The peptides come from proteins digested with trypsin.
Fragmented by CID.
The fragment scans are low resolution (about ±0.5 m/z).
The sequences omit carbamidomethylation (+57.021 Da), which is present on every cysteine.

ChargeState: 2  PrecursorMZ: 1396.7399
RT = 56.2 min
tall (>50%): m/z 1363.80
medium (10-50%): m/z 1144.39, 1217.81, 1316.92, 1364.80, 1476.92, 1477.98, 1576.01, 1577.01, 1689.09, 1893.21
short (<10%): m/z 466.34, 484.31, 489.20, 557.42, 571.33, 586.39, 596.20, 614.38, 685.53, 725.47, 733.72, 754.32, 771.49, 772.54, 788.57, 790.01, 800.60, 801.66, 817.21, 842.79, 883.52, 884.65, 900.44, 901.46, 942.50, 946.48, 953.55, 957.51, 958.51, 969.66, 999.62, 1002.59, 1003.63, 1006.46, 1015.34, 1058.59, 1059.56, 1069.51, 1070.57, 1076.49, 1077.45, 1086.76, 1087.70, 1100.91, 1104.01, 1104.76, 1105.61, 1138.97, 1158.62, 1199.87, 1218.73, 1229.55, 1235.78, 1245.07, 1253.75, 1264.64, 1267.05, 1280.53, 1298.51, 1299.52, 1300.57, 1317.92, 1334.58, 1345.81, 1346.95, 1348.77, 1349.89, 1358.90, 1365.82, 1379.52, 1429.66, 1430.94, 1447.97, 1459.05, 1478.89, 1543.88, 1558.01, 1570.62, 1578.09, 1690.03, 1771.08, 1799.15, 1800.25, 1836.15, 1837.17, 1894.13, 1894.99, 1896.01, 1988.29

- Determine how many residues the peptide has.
  It has 25 residues.

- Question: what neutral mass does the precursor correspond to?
  2791.465 Da, where the mass equals 2 times (m/z − 1.00728).

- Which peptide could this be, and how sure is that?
  ASEQLLEEGFIVLPYTSDDVVLARK
How sure: 99%

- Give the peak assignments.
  {"y6+": 685.53, "b7+": 771.49, "b7+ M+1": 772.54, "y14++": 788.57, "y7+": 800.60, "y7+ M+1": 801.66, "b8+": 900.44, "b9+": 957.51, "b9+ M+1": 958.51, "y9+": 1002.59, "y9+ M+1": 1003.63, "b11+": 1217.81, "b11+ M+1": 1218.73, "b12+": 1316.92, "y12-H2O+": 1345.81, "y12+": 1363.80, "y12+ M+1": 1364.80, "y13-H2O+": 1459.05, "y13+": 1476.92, "y13+ M+1": 1477.98, "y14-H2O+": 1558.01, "y14+": 1576.01, "y14+ M+1": 1577.01, "y15+": 1689.09, "b15+": 1690.03, "y16+": 1836.15, "y16+ M+1": 1837.17, "y17+": 1893.21, "y17+ M+1": 1894.13}

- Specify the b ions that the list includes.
  b7, b8, b9, b11, b12 and b15.